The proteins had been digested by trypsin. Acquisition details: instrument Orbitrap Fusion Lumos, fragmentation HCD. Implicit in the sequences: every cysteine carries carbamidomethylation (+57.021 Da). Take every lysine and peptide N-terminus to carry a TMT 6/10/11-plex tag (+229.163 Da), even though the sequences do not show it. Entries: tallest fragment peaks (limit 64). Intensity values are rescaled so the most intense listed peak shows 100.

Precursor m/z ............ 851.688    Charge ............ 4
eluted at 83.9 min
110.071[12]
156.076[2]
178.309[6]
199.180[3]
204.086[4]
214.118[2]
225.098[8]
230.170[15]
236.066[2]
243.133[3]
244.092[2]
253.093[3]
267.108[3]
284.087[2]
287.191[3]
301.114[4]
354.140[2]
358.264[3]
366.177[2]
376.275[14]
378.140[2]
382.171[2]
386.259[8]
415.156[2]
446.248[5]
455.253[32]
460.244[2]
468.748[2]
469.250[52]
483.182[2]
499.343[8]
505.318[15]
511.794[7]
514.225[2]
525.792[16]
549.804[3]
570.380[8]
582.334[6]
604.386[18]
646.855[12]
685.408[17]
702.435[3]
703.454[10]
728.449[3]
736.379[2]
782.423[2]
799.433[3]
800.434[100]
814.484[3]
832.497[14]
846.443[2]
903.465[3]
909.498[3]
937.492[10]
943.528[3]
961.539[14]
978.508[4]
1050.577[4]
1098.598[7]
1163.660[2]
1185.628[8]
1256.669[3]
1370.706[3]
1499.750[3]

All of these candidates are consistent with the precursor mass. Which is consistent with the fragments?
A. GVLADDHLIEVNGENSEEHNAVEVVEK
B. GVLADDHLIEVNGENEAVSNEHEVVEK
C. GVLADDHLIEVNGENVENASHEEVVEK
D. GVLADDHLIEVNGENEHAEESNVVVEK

C, which is GVLADDHLIEVNGENVENASHEEVVEK.

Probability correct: 0.99
Ion assignments: {"immonium H": 110.071, "internal VN": 214.118, "internal SH": 225.098, "tag ion": 230.170, "internal IE": 243.133, "internal EN": 244.092, "internal DH": 253.093, "internal HE": 267.108, "b1": 287.191, "internal NGE": 301.114, "internal SHE": 354.140, "a2": 358.264, "internal DHL": 366.177, "y1": 376.275, "b2": 386.259, "internal NGEN": 415.156, "b7-H2O++": 460.244, "b7++": 469.250, "internal SHEE": 483.182, "b3": 499.343, "y2": 505.318, "b8++": 525.792, "y7++": 549.804, "b4": 570.380, "b9++": 582.334, "y3": 604.386, "b10++": 646.855, "b5": 685.408, "y4": 703.454, "b6-H2O": 782.423, "b6": 800.434, "y5-H2O": 814.484, "y5": 832.497, "b14++": 846.443, "b15++": 903.465, "a7": 909.498, "b7": 937.492, "y6-H2O": 943.528, "y6": 961.539, "b8": 1050.577, "y7": 1098.598, "b9": 1163.660, "y8": 1185.628, "y9": 1256.669, "y10": 1370.706, "y11": 1499.750}